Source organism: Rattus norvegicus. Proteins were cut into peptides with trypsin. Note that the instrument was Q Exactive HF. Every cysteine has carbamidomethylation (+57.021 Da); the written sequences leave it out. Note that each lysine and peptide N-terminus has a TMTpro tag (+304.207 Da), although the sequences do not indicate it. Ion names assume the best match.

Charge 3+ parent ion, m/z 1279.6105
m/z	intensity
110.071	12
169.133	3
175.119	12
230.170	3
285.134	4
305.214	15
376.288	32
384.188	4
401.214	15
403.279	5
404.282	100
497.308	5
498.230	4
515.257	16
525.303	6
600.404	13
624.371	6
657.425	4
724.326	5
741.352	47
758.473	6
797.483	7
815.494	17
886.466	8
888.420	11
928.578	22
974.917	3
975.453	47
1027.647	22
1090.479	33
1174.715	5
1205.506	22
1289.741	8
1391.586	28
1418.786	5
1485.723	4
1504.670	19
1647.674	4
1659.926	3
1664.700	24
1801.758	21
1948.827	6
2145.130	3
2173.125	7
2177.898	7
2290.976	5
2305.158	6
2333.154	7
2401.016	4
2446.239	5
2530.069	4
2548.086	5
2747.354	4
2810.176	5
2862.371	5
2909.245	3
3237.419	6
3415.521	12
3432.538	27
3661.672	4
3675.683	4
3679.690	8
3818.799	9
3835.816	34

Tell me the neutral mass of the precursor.
By the relation M = (m/z − 1.00728) × 3, M is 3835.810 Da.

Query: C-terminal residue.
The residue is arginine (R).

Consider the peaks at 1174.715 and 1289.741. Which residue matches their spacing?
The gap equals 115.026 and corresponds to aspartate (D), which has a residue mass of 115.027.

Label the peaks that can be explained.
175.119 is y1 +R | 401.214 is y3 +PE | 515.257 is y4 +N | 741.352 is y6 +PE | 888.420 is y7 +F | 975.453 is y8 +S | 1090.479 is y9 +D | 1205.506 is y10 +D | 1391.586 is y11 +W | 1504.670 is y12 +L | 1664.700 is y13 +C | 1801.758 is y14 +H | 1948.827 is y15 +F | 974.917 is y15^2 | 2177.898 is y17 +ND | 2290.976 is y18 +L | 2548.086 is y20 +EQ | 2810.176 is y22 +FD | 2909.245 is y23 +V | 3237.419 is y27 | 404.282 is b1 +V | 600.404 is b3 +PV | 657.425 is b4 +G | 758.473 is b5 +T | 815.494 is b6 +G | 928.578 is b7 +L | 1027.647 is b8 +V | 1174.715 is b9 +F | 1289.741 is b10 +D | 1418.786 is b11 +E | 1659.926 is b13 +QL | 2173.125 is b17 | 2333.154 is b18 +C | 2446.239 is b19 +L | 2747.354 is b21 +WD | 2862.371 is b22 +D | 384.188 is y3-NH3 | 498.230 is y4-NH3 | 724.326 is y6-NH3 | 1647.674 is y13-NH3 | 2401.016 is y19-H2O | 2530.069 is y20-H2O | 3415.521 is y29-H2O | 797.483 is b6-H2O | 376.288 is a1 | 2145.130 is a17 | 2305.158 is a18 | 285.134 is int FH | 525.303 is int PVGTGL | 110.071 is immonium H | 305.214 is intact tag

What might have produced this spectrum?
VPVGTGLVFDEQLNDFHCLWDDSFPENPER [0.99]

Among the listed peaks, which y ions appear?
y1, y3, y4, y6, y7, y8, y9, y10, y11, y12, y13, y14, y15, y17, y18, y20, y22, y23 and y27.

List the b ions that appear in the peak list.
b1, b3, b4, b5, b6, b7, b8, b9, b10, b11, b13, b17, b18, b19, b21 and b22.

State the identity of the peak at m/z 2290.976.
At m/z 2290.976 the ion is y18, which denotes the last 18 residues (LNDFHCLWDDSFPENPER), charge 1+.